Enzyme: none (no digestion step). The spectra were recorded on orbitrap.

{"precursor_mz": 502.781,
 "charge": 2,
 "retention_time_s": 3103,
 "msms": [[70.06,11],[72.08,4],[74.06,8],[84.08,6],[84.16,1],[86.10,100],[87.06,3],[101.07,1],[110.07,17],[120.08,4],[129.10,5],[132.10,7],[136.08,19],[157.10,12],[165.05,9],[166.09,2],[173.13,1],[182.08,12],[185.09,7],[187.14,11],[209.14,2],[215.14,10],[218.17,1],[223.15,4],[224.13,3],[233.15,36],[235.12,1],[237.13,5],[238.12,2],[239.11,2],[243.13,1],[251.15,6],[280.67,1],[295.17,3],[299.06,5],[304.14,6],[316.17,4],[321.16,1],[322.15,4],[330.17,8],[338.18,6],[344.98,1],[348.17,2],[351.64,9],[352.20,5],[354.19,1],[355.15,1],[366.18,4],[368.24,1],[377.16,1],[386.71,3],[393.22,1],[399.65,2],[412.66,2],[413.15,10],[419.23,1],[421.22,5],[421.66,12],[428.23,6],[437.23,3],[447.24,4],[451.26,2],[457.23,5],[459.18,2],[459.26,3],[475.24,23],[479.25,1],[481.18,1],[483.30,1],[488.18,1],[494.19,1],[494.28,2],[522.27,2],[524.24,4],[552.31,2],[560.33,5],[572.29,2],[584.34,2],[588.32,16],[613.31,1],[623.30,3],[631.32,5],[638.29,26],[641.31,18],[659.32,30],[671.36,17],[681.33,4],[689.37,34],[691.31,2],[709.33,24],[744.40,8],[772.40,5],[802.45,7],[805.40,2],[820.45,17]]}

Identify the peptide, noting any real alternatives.
SPHVTHITI
Confidence: 99%

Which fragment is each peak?
y1	132.10
y2	233.15
y5	584.34
y8++	459.26
b2	185.09
b3	322.15
b4	421.22
b5	522.27
b6	659.32
b6++	330.17
b7	772.40
b7++	386.71
b8++	437.23
y2-H2O	215.14
y7-H2O	802.45
b3-H2O	304.14
b6-H2O	641.31
b6-H2O++	321.16
b8-H2O++	428.23
a2	157.10
a6	631.32
internal HV-CO	209.14
internal HI-CO	223.15
internal PH	235.12
internal HV	237.13
internal TH	239.11
internal HI	251.15
internal HVT	338.18
internal THI	352.20
internal VTHI	451.26
internal HVTH	475.24
immonium P	70.06
immonium V	72.08
immonium T	74.06
immonium L/I	86.10
immonium H	110.07

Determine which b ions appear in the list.
b2, b3, b4, b5, b6, b7 and b8.